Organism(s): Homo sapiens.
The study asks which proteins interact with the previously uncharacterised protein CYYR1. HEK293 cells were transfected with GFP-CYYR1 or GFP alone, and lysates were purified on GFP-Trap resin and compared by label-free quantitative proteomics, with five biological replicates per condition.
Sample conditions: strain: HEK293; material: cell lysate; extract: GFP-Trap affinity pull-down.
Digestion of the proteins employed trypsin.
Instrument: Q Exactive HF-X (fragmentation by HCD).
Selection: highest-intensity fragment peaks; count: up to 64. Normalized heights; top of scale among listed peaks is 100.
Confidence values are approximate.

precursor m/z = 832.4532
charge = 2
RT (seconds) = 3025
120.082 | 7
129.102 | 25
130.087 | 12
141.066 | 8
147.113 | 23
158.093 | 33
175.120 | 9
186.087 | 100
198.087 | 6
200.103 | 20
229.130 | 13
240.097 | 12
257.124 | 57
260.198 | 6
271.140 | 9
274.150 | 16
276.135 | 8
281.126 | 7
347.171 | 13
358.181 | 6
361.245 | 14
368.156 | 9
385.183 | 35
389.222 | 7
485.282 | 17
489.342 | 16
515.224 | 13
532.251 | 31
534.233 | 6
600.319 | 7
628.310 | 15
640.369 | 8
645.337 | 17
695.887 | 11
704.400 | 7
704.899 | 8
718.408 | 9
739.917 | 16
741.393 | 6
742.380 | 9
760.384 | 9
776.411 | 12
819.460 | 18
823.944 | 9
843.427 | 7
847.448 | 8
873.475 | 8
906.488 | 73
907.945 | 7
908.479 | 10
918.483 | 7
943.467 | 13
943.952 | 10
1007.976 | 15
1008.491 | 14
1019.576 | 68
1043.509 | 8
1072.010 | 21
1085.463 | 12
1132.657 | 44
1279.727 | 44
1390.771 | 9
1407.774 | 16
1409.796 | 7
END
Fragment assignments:
- y1 +K, 147.113
- y2 +I, 260.198
- y3 +T, 361.245
- y4 +K, 489.342
- y6 +ND, 718.408
- y7 +T, 819.460
- y8 +S, 906.488
- y9 +L, 1019.576
- y10 +L, 1132.657
- y11 +F, 1279.727
- y11++, 640.369
- y12 +Q, 1407.774
- y12++, 704.400
- y13++ +A, 739.917
- b2 +NA, 186.087
- b3 +A, 257.124
- b4 +Q, 385.183
- b5 +F, 532.251
- b6 +L, 645.337
- y1-H2O, 129.102
- y1-NH3, 130.087
- y12-NH3, 1390.771
- y12-NH3++, 695.887
- b3-NH3, 240.097
- b4-NH3, 368.156
- b5-NH3, 515.224
- b6-NH3, 628.310
- b7-NH3, 741.393
- b10-NH3, 1043.509
- a2, 158.093
- a3, 229.130
- p-NH3++, 823.944
- internal AQ, 200.103
- internal AAQ, 271.140
- internal QF, 276.135
- internal AQF, 347.171
- Imm-F, 120.082
- y12++ isotope, 704.899
Match: NAAQFLLSTNDKTIK 0.99
Chemical formula: C73H122N20O24
Mass error: -1.3 ppm
Bond coverage: 12 of 14
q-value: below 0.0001
Protein match: Serine/threonine-protein phosphatase 2A 55 kDa regulatory subunit B alpha isoform (PPP2R2A, P63151)
Organism: Homo sapiens
Neutral mass: 1662.892 Da